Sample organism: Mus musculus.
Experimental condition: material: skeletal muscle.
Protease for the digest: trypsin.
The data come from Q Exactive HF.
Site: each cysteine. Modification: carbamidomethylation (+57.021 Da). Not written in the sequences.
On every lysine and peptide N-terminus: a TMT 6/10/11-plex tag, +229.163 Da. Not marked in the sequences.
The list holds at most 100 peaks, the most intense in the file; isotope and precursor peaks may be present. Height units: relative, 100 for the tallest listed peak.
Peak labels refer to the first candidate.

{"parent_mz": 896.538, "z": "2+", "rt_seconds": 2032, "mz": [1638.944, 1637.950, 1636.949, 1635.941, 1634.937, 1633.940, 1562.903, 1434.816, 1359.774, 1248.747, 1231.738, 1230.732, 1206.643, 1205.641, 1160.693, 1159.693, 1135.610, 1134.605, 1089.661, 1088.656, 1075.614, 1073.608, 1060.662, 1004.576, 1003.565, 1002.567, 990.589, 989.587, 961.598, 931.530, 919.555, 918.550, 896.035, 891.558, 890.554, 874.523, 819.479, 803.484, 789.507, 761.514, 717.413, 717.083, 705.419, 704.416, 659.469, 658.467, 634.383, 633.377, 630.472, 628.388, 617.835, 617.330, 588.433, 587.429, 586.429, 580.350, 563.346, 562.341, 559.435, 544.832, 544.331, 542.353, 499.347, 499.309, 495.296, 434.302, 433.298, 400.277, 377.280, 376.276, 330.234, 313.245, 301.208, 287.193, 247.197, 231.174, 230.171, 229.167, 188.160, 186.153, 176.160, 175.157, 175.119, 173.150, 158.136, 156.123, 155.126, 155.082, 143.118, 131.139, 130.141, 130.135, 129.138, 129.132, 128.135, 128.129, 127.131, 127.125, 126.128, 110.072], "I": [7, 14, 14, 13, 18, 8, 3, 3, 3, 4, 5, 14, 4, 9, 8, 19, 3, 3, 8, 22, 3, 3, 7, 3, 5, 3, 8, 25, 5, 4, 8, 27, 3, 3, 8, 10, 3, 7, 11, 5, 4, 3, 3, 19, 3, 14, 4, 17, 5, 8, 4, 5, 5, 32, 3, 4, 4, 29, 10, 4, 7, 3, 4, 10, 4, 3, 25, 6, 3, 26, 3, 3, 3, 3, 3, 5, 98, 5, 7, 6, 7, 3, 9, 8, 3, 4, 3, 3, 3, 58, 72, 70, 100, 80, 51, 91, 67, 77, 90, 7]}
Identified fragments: y1 +K at 376.276, y2 +G at 433.298, y3 +Q(+0.98) at 562.341, y4 +A at 633.377, y5 +A at 704.416, y6 +V at 803.484, y7 +A at 874.523, y8 +E at 1003.565, y9 +M at 1134.605, y10 +A at 1205.641, b1 +K at 587.429, b2 +A at 658.467, b3 +M at 789.507, b4 +E at 918.550, b5 +A at 989.587, b5 2+ at 495.296, b6 +V at 1088.656, b7 +A at 1159.693, b7 2+ at 580.350, b8 +A at 1230.732, b9 +Q(+0.98) at 1359.774, y3-H2O at 544.331, a1 at 559.435, a2 at 630.472, a3 at 761.514, a4 at 890.554, a5 at 961.598, a6 at 1060.662, tag ion at 230.171, reporter at 126.128, reporter at 127.125, reporter at 127.131, reporter at 128.129, reporter at 128.135, reporter at 129.132, reporter at 129.138, reporter at 130.135, reporter at 130.141, reporter at 131.139, tag ion isotope at 231.174, y1 isotope at 377.280, y2 isotope at 434.302, y3 isotope at 563.346, b1 isotope at 588.433, y4 isotope at 634.383, b2 isotope at 659.469, y5 isotope at 705.419, a4 isotope at 891.558, b4 isotope at 919.555, b5 isotope at 990.589, y8 isotope at 1004.576, b6 isotope at 1089.661, y9 isotope at 1135.610, b7 isotope at 1160.693, y10 isotope at 1206.643, b8 isotope at 1231.738
Top hit: KAMEAVAAQ(+0.98)GK [high]
Molecular formula: C70[13C]12H141N16[15N]3O22S | Theoretical neutral mass: 1791.0533 Da | Backbone bonds with an ion: 10 of 10 | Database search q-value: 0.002 | Neutral mass: 1791.061 Da